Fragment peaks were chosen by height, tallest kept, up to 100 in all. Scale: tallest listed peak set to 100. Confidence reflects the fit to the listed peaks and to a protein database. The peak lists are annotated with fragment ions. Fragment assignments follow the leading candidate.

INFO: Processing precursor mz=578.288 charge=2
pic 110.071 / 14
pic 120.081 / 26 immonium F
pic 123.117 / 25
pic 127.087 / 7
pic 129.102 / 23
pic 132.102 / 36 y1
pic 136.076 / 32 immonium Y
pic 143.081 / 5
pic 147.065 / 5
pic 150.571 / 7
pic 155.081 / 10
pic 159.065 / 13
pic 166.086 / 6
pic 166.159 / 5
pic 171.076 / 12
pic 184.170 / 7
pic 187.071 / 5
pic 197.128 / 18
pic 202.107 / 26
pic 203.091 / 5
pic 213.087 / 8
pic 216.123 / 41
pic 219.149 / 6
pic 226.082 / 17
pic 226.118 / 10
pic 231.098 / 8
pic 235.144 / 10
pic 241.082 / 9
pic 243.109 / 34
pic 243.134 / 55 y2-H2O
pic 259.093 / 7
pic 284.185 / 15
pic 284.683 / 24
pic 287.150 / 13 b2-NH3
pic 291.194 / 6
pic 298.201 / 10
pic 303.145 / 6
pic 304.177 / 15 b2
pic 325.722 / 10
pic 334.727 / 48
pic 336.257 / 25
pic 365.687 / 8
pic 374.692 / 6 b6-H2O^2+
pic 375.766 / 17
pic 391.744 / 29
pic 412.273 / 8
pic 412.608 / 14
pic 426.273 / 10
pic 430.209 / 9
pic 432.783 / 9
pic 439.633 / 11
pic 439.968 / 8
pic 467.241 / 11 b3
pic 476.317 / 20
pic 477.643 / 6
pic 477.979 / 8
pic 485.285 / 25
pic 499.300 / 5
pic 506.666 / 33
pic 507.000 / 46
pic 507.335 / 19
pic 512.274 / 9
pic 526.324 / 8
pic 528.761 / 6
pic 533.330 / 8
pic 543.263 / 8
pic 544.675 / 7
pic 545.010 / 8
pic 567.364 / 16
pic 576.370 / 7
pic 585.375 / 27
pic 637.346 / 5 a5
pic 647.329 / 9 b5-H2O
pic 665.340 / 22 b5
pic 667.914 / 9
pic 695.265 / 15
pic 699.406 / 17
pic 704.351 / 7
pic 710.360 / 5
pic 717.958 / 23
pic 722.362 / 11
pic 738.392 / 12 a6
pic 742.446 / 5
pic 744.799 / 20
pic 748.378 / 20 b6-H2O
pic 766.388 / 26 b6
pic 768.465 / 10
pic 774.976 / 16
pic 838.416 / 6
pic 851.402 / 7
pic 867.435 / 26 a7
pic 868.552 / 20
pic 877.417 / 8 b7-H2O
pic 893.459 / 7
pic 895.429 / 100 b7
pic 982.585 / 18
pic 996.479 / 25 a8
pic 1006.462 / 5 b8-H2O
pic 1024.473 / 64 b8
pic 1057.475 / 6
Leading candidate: FRYPTTEEL
Confidence in the match: firm, 99%
Elemental formula: C53H78N12O17; Theoretical neutral mass: 1154.5608 Da; Explained intensity: 32%; Bond coverage: 6 of 8; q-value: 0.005; Source protein: Nesprin-2 (SYNE2, Q8WXH0); Order not fixed by the main ion series: F1-R2, P4-T5

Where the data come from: The sample originates from Homo sapiens. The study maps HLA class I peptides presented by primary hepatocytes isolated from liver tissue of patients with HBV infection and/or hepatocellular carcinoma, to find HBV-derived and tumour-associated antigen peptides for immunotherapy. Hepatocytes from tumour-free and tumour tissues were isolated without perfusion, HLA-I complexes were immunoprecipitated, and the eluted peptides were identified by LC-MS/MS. Conditions of this sample: extract: HLA-I bound peptides (immunoprecipitation). The spectra come from peptides that were not subjected to protease digestion. MS/MS on Orbitrap Fusion Lumos, fragmentation by HCD.